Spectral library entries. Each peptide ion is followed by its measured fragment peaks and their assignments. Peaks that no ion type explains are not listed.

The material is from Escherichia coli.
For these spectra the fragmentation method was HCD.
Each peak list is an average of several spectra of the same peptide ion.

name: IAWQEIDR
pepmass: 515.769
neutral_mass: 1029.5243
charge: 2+
mz_values: [157.134, 158.092, 159.092, 175.119, 185.129, 258.124, 290.146, 315.146, 403.230, 415.195, 423.708, 532.273, 642.320, 643.305, 660.331, 846.411, 917.446]
intensity_values: [425, 76, 999, 607, 247, 80, 79, 95, 170, 130, 117, 486, 85, 352, 587, 718, 530]
label: ["a_2", "y_1-NH3", "imm W", "y_1", "b_2", "y_4-NH3++", "y_2", "int WQ", "y_3", "y_6-NH3++", "y_6++", "y_4", "y_5-H2O", "y_5-NH3", "y_5", "y_6", "y_7"]
Certainty: secure

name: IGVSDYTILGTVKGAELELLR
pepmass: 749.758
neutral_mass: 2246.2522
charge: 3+
mz_values: [171.114, 175.120, 215.141, 244.131, 270.183, 467.179, 643.385, 699.925, 756.469, 806.992, 888.525, 900.522, 946.037, 980.549, 989.555, 1028.617, 1039.089, 1039.584, 1067.599, 1127.689, 1228.738, 1285.759, 1398.843]
intensity_values: [632, 282, 176, 209, 157, 164, 289, 323, 219, 350, 336, 803, 324, 158, 999, 552, 165, 231, 632, 237, 191, 863, 523]
label: ["b_2", "y_1", "int TI", "int GVS", "b_3", "int SDYT", "y_12++", "y_13++", "y_14++", "y_15++", "y_16++", "y_8", "y_17++", "b_19++", "y_18++", "y_9", "y_19++", "y_19++ iso1", "y_20++", "y_10", "y_11", "y_12", "y_13"]
Certainty: secure

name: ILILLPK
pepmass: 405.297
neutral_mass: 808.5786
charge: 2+
mz_values: [70.066, 84.081, 86.097, 129.102, 130.087, 147.113, 183.150, 199.181, 211.145, 226.155, 244.166, 357.250, 470.335, 583.418, 696.503]
intensity_values: [373, 45, 999, 67, 14, 54, 17, 561, 18, 80, 666, 67, 37, 159, 25]
label: ["imm P", "imm K-NH3", "imm L/I", "y_1-H2O", "y_1-NH3", "y_1", "int LP-CO", "a_2", "int LP", "y_2-H2O", "y_2", "y_3", "y_4", "y_5", "y_6"]
Certainty: secure

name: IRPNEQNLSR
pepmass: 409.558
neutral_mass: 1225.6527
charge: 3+
mz_values: [86.097, 87.056, 101.071, 102.055, 112.087, 158.092, 175.119, 212.103, 245.124, 253.166, 254.160, 262.151, 270.192, 341.145, 375.235, 472.251, 481.288, 489.277, 582.337, 600.309, 610.330, 617.336, 738.389, 852.432]
intensity_values: [817, 121, 217, 370, 102, 105, 512, 186, 151, 999, 90, 761, 553, 164, 494, 192, 513, 856, 185, 193, 328, 158, 99, 75]
label: ["imm L/I", "imm N", "imm Q", "imm E", "imm R-NH3", "y_1-NH3", "y_1", "int PN", "y_2-NH3", "b_2-NH3", "int RP", "y_2", "b_2", "int PNE", "y_3", "y_4-NH3", "b_4", "y_4", "a_5", "y_5-NH3", "b_5", "y_5", "b_6", "b_7"]
Certainty: secure